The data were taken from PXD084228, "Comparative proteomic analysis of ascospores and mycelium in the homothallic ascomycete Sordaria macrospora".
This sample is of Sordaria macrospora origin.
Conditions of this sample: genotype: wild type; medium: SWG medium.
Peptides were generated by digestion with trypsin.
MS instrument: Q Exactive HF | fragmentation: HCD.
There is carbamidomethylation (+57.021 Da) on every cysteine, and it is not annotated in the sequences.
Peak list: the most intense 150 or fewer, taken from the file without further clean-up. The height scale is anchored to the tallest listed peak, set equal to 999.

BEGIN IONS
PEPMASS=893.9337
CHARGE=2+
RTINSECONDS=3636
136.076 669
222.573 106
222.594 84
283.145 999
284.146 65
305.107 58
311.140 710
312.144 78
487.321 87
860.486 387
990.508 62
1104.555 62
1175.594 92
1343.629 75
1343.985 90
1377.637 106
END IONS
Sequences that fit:
- FYVSDADEPFEGVALK - fairly high, 90%
Molecular formula: C83H119N17O27 | Bond coverage: 6 of 15 | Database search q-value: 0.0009 | Source protein: Uncharacterized protein (SMACR_04197, A0A8S8ZMU5) | Protein positions: 130-145 | Protein's organism: Sordaria macrospora | Order taken from the database: F1-Y2, S4-D5, D7-E8, P9-E11, G12-K16
Fragment matches:
Y immonium 136.076
a2 283.145
a2 M+1 284.146
b2 311.140
b2 M+1 312.144
y5 487.321
y8 860.486
y10 1104.555
y11 1175.594
y13 1377.637